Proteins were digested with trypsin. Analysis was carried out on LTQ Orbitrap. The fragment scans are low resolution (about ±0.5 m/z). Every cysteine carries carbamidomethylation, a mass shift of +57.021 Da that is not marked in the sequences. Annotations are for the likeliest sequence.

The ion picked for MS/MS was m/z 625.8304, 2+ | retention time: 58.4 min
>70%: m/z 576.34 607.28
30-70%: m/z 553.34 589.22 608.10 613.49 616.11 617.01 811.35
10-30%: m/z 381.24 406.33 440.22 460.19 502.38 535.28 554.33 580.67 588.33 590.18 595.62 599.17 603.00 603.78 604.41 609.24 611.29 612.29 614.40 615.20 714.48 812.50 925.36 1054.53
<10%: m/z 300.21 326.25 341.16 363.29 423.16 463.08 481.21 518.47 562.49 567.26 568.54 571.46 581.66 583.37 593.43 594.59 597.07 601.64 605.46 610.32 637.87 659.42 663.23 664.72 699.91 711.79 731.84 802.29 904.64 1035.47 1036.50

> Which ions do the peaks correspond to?
300.21 is y2, 326.25 is b3, 381.24 is y3-H2O, 406.33 is y7++, 423.16 is b4-NH3, 440.22 is b4, 576.34 is y10++, 714.48 is y6, 811.35 is y7, 812.50 is y7 M+1, 925.36 is y8, 1054.53 is y9

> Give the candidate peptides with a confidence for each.
VPENPPSMVFK[+6.0201] (near certain)

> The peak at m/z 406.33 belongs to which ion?
m/z 406.33 is assigned as y7++, that is, the last 7 residues (PPSMVFK), charge 2+.

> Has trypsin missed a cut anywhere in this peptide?
Zero.

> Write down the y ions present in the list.
y2, y6, y7, y8, y9 and y10.